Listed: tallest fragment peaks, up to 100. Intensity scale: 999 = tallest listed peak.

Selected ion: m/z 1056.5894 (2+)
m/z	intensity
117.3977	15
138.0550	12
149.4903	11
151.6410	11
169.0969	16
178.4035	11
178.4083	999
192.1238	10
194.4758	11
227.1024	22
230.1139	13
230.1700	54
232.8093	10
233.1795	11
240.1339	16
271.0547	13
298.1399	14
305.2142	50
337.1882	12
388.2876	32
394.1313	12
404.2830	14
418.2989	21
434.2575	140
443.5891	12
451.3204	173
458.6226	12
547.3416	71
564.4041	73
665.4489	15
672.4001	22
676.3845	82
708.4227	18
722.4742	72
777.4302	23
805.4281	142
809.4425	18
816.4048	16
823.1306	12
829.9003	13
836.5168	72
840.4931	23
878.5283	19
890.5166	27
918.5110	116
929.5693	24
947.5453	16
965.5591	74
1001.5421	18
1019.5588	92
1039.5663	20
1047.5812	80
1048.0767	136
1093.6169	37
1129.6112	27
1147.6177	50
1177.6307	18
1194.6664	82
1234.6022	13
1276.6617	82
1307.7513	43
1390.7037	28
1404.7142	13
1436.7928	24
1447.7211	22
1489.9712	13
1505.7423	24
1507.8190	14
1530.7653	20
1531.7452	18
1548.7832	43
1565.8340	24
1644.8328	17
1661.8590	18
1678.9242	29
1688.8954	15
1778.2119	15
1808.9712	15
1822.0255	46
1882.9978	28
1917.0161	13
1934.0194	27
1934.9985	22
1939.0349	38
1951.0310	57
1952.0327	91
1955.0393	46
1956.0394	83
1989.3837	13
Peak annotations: y1 +K[TMTpro] 451.32; y2 +L 564.40; y3 +T 665.45; y4 +G 722.47; y5 +N 836.52; y6 +E 965.56; y7 +Q 1093.62; y8 +T 1194.67; y9 +L 1307.75; y10 +E 1436.79; y11 +E 1565.83; y12 +I 1678.92; b1 +[TMTpro]-E 434.26; b2 +I 547.34; b3 +E 676.38; b4 +E 805.43; b5 +L 918.51; b6 +T 1019.56; b7 +Q 1147.62; b8 +E 1276.66; b9 +N 1390.70; b10 +G 1447.72; b11 +T 1548.78; b12 +L 1661.86; y6-H2O 947.55; y8-NH3 1177.63; b6-H2O 1001.54; b7-H2O 1129.61; b11-H2O 1530.77; b11-NH3 1531.75; b12-NH3 1644.83; a4 777.43; a5 890.52; prec-H2O++ 1047.58; prec-NH3++ 1048.08; int. TQ 230.11; whole tag 305.21
Top candidate: [TMTpro]-EIEELTQENGTLK[TMTpro] (0.99)
Modifications: a TMTpro tag on the N-terminus and a TMTpro tag on K13 | Monoisotopic mass: 2111.1607 Da | Precursor mass error: +1.7 ppm | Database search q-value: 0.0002 | Protein: Centromere protein F (CENPF, P49454) | Protein positions: 968-980 | Species: Homo sapiens | Residues whose order the peaks leave open: none

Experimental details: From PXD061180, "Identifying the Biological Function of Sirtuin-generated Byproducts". The analysed material came from Homo sapiens. Conditions of this sample: strain: HCT116; material: cell lysate; extract: soluble fraction after 48-58 °C heat gradient; multiplexed treatments: water control, O-acetyl-ADP-ribose, ADP-ribose, nicotinamide, NAD, AMP (1 mM each). The sample was digested using trypsin. Spectra from Orbitrap Fusion Lumos, fragmentation method HCD.